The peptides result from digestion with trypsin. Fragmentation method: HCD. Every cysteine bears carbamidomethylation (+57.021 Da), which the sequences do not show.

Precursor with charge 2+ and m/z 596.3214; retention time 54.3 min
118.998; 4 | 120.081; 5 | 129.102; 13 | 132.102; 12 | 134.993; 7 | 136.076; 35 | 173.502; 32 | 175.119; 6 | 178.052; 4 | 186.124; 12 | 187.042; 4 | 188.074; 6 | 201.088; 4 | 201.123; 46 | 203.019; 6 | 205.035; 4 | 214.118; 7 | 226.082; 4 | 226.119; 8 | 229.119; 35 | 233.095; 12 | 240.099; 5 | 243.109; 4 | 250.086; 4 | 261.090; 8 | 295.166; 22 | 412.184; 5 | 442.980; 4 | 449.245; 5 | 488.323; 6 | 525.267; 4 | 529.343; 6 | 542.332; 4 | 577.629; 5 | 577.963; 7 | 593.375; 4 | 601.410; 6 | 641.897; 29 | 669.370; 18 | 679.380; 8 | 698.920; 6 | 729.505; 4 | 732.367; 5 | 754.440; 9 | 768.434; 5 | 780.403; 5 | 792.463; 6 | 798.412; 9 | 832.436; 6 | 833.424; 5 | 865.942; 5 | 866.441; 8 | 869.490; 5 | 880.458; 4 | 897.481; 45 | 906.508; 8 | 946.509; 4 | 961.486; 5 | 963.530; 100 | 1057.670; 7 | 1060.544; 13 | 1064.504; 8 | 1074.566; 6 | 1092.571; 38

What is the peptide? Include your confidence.
VEGNLRVEYL
Confidence in the match: 99%

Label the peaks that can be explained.
963.530 y_8, 201.123 a_2, 897.481 b_8, 1092.571 y_9, 136.076 immonium Y, 229.119 b_2, 295.166 y_2, 669.370 b_6, 1060.544 b_9, 132.102 y_1, 679.380 y_5, 906.508 y_7, 792.463 y_6, 1074.566 y_9-H2O, 768.434 b_7, 869.490 a_8, 449.245 b_8 2+, 880.458 b_8-NH3, 946.509 y_8-NH3